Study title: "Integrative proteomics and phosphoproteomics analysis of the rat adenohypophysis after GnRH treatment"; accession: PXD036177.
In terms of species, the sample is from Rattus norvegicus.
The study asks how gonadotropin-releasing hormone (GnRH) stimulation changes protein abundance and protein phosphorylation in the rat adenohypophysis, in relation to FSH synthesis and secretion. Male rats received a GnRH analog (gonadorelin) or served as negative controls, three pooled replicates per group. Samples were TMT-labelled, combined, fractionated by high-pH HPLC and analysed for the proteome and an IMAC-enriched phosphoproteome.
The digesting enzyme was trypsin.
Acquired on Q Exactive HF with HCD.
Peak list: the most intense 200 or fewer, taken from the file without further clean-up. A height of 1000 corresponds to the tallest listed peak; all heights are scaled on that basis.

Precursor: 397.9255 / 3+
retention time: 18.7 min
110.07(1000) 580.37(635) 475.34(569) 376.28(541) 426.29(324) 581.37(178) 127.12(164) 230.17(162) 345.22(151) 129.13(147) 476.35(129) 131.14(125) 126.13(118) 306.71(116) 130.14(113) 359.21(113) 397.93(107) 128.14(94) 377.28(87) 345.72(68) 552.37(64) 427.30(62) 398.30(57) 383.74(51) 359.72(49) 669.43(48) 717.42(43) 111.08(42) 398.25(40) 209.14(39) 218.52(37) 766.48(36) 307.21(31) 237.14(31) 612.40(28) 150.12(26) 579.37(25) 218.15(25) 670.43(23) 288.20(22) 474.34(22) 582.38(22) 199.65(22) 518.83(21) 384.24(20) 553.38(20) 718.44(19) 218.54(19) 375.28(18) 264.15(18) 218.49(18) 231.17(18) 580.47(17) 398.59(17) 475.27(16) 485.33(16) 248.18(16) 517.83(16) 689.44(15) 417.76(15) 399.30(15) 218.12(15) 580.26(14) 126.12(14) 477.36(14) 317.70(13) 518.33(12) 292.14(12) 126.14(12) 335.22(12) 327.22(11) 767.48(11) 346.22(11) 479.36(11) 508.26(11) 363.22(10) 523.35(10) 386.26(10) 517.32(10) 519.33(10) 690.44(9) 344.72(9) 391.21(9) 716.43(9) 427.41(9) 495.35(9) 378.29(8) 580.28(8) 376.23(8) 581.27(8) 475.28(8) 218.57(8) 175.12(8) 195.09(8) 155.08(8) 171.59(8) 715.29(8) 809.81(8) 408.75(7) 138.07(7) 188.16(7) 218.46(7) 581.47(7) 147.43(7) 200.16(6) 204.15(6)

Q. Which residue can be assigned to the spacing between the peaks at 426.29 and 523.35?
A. The gap equals 97.06 and corresponds to proline (P), which has a residue mass of 97.05.

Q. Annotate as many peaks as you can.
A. 376.28 is y1, 475.34 is y2, 612.40 is y3, 306.71 is y3²⁺, 669.43 is y4, 335.22 is y4²⁺, 766.48 is y5, 383.74 is y5²⁺, 327.22 is b1, 426.29 is b2, 523.35 is b3, 580.37 is b4, 717.42 is b5, 359.21 is b5²⁺, 408.75 is b6²⁺, 495.35 is a3, 552.37 is a4, 397.93 is parent³⁺, 155.08 is internal PG, 195.09 is internal GH, 209.14 is internal HV-CO, 237.14 is internal HV, 292.14 is internal PGH, 391.21 is internal VPGH, 110.07 is imm. H, 230.17 is intact tag, 126.12 is tag reporter, 126.13 is tag reporter, 127.12 is tag reporter, 128.14 is tag reporter, 129.13 is tag reporter, 130.14 is tag reporter, 131.14 is tag reporter, 111.08 is imm. H iso1, 231.17 is intact tag iso1, 307.21 is y3²⁺ iso1, 359.72 is b5²⁺ iso1, 377.28 is y1 iso1, 378.29 is y1 iso2, 384.24 is y5²⁺ iso1, 427.30 is b2 iso1, 476.35 is y2 iso1, 477.36 is y2 iso2, 553.38 is a4 iso1, 581.37 is b4 iso1, 582.38 is b4 iso2, 670.43 is y4 iso1, 767.48 is y5 iso1

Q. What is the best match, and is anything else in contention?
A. (tmt)-PVPGHVK(tmt)
Probability: 0.99

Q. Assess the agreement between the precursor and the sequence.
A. m/z (calc) = 397.9253; error = +0.5 ppm.